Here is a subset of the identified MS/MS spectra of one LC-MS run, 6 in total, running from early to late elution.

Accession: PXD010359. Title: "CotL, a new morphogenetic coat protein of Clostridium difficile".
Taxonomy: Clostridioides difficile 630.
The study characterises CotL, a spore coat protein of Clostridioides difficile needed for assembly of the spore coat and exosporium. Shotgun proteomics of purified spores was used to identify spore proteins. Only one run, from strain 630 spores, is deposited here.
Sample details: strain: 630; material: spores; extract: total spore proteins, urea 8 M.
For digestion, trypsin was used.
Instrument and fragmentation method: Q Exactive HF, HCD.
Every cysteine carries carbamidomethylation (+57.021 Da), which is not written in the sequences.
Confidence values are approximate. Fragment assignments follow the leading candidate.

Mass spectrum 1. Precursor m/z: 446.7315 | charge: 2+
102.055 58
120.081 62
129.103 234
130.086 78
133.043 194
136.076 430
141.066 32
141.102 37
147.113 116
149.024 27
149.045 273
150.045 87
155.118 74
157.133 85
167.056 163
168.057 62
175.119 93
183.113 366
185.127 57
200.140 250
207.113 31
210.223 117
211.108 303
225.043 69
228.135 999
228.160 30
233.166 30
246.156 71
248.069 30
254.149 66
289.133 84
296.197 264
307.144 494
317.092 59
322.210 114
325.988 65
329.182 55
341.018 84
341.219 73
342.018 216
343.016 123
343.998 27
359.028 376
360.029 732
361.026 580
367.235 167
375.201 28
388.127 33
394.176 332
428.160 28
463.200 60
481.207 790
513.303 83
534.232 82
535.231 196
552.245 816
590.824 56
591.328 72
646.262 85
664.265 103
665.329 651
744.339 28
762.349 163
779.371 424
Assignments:
- y1 +K, 147.113
- y2 +C, 307.144
- y3 +S, 394.176
- y4 +S, 481.207
- y5 +A, 552.245
- y6 +L, 665.329
- y7 +N, 779.371
- b2 +LN, 228.135
- b3 +L, 341.219
- y1-H2O, 129.103
- y1-NH3, 130.086
- y2-H2O, 289.133
- y4-H2O, 463.200
- y5-H2O, 534.232
- y7-NH3, 762.349
- b2-NH3, 211.108
- a2, 200.140
- LA-CO internal, 157.133
- LA internal, 185.127
- SC internal, 248.069
- imm C(cam), 133.043
Ranking:
1) LNLASSCK: 0.99
PTMs: only the fixed ones
Matched intensity: 52%
Probably mixed in: KEALAYECEAR (3+, m/z 447.21): y1 175.119, y2 246.156, b3 329.182, y3 375.201, b5 513.303, y4 535.231

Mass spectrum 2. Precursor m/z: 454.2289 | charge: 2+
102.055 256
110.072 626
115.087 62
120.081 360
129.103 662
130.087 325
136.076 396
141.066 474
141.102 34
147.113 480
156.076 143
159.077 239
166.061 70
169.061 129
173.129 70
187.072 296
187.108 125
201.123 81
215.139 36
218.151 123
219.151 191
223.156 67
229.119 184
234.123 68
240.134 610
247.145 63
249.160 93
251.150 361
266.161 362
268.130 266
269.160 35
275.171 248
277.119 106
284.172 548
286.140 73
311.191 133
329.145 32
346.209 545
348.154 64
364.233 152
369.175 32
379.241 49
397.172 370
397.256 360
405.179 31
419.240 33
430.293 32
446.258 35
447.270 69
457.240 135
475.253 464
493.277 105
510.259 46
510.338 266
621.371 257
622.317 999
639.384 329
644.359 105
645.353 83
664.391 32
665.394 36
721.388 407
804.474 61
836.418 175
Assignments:
- y1 +K, 147.113
- y2 +A, 218.151
- y3 +G, 275.171
- y4 +A, 346.209
- y5 +E, 475.253
- y6 +F, 622.317
- y7 +V, 721.388
- y8 +D, 836.418
- b2 +AD, 187.072
- b3 +V, 286.140
- y1-H2O, 129.103
- y1-NH3, 130.087
- y2-NH3, 201.123
- y5-H2O, 457.240
- b2-H2O, 169.061
- b3-H2O, 268.130
- a2, 159.077
- EAGA internal, 329.145
- FEA internal, 348.154
- FEAG internal, 405.179
- imm E, 102.055
- imm F, 120.081
Ranking:
1) ADVFEAGAK: 0.99
PTMs: none
Matched intensity: 47%

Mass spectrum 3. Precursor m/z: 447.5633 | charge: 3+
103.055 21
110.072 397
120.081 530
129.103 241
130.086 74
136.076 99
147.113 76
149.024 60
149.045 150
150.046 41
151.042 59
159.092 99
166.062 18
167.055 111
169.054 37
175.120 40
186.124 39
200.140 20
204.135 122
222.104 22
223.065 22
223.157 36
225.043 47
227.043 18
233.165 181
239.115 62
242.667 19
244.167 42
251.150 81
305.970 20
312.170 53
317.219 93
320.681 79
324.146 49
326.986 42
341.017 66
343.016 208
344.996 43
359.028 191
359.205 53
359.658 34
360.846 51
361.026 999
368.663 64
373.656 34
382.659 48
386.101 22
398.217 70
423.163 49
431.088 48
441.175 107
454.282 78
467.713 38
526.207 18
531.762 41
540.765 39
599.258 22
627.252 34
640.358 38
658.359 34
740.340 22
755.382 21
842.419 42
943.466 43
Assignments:
- y1 +K, 147.113
- y2 +G, 204.135
- y3 +L, 317.219
- y4 +H, 454.282
- y5 +W, 640.358
- y5++, 320.681
- y6 +D, 755.382
- y7 +S, 842.419
- y8 +T, 943.466
- y9++ +H, 540.765
- y9+++, 360.846
- b3 +FIH, 398.217
- y1-H2O, 129.103
- y1-NH3, 130.086
- y2-H2O, 186.124
- y5-NH3++, 312.170
- y9-H2O++, 531.762
- a2, 233.165
- HTSD internal, 441.175
- SDWH internal, 526.207
- imm H, 110.072
- imm F, 120.081
- imm W, 159.092
Ranking:
1) FIHTSDWHLGK: 0.99
PTMs: none
Matched intensity: 45%

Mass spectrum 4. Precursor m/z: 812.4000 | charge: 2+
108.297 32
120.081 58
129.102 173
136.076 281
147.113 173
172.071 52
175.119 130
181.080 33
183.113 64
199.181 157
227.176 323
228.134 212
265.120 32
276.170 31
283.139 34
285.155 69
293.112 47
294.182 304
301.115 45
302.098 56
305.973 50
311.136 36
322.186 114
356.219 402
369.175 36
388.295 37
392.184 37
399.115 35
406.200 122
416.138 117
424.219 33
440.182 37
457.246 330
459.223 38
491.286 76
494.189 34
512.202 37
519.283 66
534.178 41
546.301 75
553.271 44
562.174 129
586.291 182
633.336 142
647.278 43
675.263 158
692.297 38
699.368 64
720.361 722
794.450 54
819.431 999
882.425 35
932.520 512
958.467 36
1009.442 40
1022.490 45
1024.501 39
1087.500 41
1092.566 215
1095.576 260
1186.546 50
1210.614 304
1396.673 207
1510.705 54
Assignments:
- y1 +R, 175.119
- y5, 546.301
- y6 +S, 633.336
- y7 +S, 720.361
- y8 +V, 819.431
- y9 +I, 932.520
- y10 +Y, 1095.576
- y11 +D, 1210.614
- y13 +GE, 1396.673
- y14 +N, 1510.705
- b2 +IN, 228.134
- b3 +G, 285.155
- b6 +EDY, 692.297
- b5-NH3, 512.202
- b6-NH3, 675.263
- NG internal, 172.071
- NGE internal, 301.115
- GED internal, 302.098
- DYI internal, 392.184
- imm Y, 136.076
Ranking:
1) INGEDYIVSSGNSIR: 0.99
PTMs: none
Matched intensity: 52%

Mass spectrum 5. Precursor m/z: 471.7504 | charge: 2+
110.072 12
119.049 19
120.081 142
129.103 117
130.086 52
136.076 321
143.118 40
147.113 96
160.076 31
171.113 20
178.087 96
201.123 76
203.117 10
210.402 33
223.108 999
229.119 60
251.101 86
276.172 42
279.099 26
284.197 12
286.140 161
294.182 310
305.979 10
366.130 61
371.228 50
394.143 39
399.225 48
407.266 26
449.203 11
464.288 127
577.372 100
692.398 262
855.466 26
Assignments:
- y1 +K, 147.113
- y2 +F, 294.182
- y3 +I, 407.266
- y4 +G, 464.288
- y5 +I, 577.372
- y6 +D, 692.398
- y7 +Y, 855.466
- b2 +SY, 251.101
- b3 +D, 366.130
- y1-H2O, 129.103
- y1-NH3, 130.086
- y2-H2O, 276.172
- a2, 223.108
- IG-CO internal, 143.118
- IG internal, 171.113
- DI-CO internal, 201.123
- DI internal, 229.119
- YD internal, 279.099
- IGI internal, 284.197
- DIG internal, 286.140
- DIGI internal, 399.225
- YDIG internal, 449.203
- imm F, 120.081
- imm Y, 136.076
Ranking:
1) SYDIGIFK: 0.99
PTMs: none
Matched intensity: 91%

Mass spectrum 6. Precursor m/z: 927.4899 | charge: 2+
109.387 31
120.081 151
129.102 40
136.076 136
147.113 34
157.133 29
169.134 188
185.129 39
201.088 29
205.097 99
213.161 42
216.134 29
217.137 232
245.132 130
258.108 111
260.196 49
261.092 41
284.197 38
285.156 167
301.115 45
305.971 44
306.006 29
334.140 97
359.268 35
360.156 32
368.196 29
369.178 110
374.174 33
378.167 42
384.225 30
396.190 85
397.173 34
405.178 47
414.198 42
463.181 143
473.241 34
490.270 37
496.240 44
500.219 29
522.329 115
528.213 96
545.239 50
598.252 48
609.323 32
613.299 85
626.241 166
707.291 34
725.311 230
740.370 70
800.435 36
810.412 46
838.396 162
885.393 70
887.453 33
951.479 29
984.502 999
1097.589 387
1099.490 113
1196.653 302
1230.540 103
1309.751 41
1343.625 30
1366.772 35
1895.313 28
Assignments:
- y1 +K, 147.113
- y2 +L, 260.196
- y3 +V, 359.268
- y4 +Y, 522.329
- y7 +SYD, 887.453
- y8 +P, 984.502
- y9 +I, 1097.589
- y10 +V, 1196.653
- y11 +L, 1309.751
- y12 +G, 1366.772
- b2 +LM, 245.132
- b3 +E, 374.174
- b5 +NG, 545.239
- y1-H2O, 129.102
- b5-NH3, 528.213
- b7-NH3, 740.370
- a2, 217.137
- LV internal, 213.161
- ME internal, 261.092
- NGL internal, 285.156
- ENG internal, 301.115
- DYV internal, 378.167
- NGLV internal, 384.225
- ENGL internal, 414.198
- PSYD internal, 463.181
- PSYDYV internal, 725.311
- imm Y, 136.076
Ranking:
1) LMENGLVIPSYDYVLK: 0.99
PTMs: none
Matched intensity: 60%